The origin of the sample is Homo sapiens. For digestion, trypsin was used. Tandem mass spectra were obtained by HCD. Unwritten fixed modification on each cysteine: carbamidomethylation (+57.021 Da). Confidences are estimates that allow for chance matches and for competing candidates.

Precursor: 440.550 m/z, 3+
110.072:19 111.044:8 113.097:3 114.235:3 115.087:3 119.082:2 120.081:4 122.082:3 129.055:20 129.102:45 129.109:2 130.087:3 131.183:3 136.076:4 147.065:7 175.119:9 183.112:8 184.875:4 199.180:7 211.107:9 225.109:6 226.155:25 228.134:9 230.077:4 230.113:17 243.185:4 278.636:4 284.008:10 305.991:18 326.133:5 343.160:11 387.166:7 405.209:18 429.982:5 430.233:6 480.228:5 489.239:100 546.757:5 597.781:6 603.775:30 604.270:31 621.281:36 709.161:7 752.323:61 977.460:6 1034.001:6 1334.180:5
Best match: LNDPKMSETER
Probability: 0.90
Elemental formula: C53H90N16O21S
Theoretical neutral mass: 1318.6187 Da
Protein's organism: Homo sapiens
Peak assignments:
  175.119 y1
  405.209 y3
  621.281 y5
  752.323 y6
  977.460 y8
  489.239 y8^2
  546.757 y9^2
  603.775 y10^2
  228.134 b2
  343.160 b3
  480.228 y8-18^2
  211.107 b2-17
  326.133 b3-17
  226.155 int PK
  230.077 int ND